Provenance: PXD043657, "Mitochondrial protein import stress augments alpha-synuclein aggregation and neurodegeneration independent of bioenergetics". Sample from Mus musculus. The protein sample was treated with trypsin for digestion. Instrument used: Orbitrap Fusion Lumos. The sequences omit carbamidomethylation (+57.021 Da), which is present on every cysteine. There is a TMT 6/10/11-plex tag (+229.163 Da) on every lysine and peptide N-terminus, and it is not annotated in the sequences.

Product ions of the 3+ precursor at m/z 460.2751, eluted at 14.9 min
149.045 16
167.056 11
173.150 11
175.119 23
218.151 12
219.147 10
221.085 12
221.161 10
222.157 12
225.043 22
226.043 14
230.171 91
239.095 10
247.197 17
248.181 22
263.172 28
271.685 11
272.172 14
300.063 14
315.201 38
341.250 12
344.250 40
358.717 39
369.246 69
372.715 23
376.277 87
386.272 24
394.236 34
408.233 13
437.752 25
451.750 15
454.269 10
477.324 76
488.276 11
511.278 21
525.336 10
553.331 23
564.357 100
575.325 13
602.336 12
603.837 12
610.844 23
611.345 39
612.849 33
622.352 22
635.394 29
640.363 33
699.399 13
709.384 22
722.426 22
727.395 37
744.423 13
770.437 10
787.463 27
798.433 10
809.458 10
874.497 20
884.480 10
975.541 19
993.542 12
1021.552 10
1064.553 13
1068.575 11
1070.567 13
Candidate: RPSSSASTK
Posterior probability: 99%
Elemental formula: C52[13C]8H105N15[15N]2O19; Calculated monoisotopic mass: 1377.7982 Da; Precursor mass error: +3.8 ppm; Matched intensity: 43%; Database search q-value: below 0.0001; Taxon: Mus musculus; Neutral mass: 1377.803 Da
Peak identities: intact tag (230.171), b5(2+) (372.715), y1 (376.277), b1 (386.272), b6(2+) (408.233), b7(2+) (451.750), prec-H2O(3+) (454.269), y2 (477.324), b3-NH3 (553.331), y3 (564.357), y4 (635.394), b4-NH3 (640.363), y5 (722.426), b5-NH3 (727.395), b5 (744.423), b6-NH3 (798.433), y6 (809.458), b7-H2O (884.480), y8-H2O (975.541), y8 (993.542)